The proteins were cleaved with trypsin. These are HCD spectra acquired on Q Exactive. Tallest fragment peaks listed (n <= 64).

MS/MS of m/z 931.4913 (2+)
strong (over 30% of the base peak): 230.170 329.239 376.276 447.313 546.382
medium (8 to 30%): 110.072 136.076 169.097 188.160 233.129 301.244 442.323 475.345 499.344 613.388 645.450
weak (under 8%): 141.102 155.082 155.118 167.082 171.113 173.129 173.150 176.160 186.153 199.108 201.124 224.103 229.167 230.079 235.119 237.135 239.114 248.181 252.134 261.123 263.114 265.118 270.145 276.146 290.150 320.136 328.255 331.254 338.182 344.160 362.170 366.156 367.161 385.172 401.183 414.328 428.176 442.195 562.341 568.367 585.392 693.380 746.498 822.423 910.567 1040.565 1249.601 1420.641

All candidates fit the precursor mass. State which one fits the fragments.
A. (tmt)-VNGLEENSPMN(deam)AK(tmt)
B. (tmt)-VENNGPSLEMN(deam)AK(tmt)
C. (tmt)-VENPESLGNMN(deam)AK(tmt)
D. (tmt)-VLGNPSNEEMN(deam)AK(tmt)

Result: D, (tmt)-VLGNPSNEEMN(deam)AK(tmt). The counts of b and y ions that match are 7 for A, 7 for B, 5 for C and 11 for D.

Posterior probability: 99%
Fragment assignments: 171.113 [internal LG]; 230.170 [intact tag]; 301.244 [a1]; 329.239 [b1]; 376.276 [y1]; 414.328 [a2]; 428.176 [internal PSNE]; 442.323 [b2]; 447.313 [y2]; 499.344 [b3]; 562.341 [y3]; 585.392 [a4]; 613.388 [b4]; 693.380 [y4]; 822.423 [y5]; 1040.565 [b8]; 1249.601 [y9]